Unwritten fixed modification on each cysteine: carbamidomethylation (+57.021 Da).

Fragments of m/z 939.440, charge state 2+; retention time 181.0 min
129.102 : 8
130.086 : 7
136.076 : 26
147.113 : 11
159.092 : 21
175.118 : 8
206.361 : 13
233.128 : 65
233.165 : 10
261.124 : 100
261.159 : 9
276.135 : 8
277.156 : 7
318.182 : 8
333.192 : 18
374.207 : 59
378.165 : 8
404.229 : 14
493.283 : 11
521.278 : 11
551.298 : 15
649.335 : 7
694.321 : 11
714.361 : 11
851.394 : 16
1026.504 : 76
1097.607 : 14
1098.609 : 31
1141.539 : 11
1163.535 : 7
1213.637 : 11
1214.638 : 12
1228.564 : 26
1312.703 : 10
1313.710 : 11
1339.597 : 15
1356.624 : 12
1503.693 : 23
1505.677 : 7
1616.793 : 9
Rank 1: PYLFQSDPSGAYFAWK selected as M+1
Estimated probability: 0.90
Monoisotopic mass: 1875.8832 Da | Bond coverage: 11 of 15 | From protein: Proteasome subunit alpha type-2 (PSMA2, P25787) | Order taken from the database: P1-Y2, P8-A11
Fragment assignments: b2 at 261.124 | y9 at 1026.504 | a2 at 233.128 | b3 at 374.207 | Y immonium at 136.076 | y11 at 1228.564 | y13 at 1503.693 | W immonium at 159.092 | y2 at 333.192 | b7 at 851.394 | y4 at 551.298 | y12-NH3 at 1339.597 | y3 at 404.229 | y12 at 1356.624 | b4 at 521.278 | a4 at 493.283 | y1 at 147.113 | y5 at 714.361 | y10 at 1141.539 | internal LF-CO at 233.165 | internal LF at 261.159 | y1-H2O at 129.102 | internal FQ at 276.135 | b5 at 649.335 | internal YL at 277.156 | y1-NH3 at 130.086 | b11 at 1163.535

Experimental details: Taxon: Homo sapiens. The study asks which proteins and pathways depend on ARID1A status in ovarian clear cell carcinoma cell lines. ARID1A wild-type OVCA429 cells with or without CRISPR knockout of ARID1A, and ARID1A-mutant OVISE cells with or without doxycycline-induced wild-type ARID1A expression, were compared by label-free proteomics in biological triplicates. Recorded for this sample: strain: OVISE; material: cultured cells; genotype: ARID1A mutant with tet-inducible wild-type ARID1A; treatment: vehicle (DMSO); time: 96 h; medium: RPMI 1640 with 10% fetal calf serum. The proteins had been digested by trypsin. Method used for fragmentation: HCD.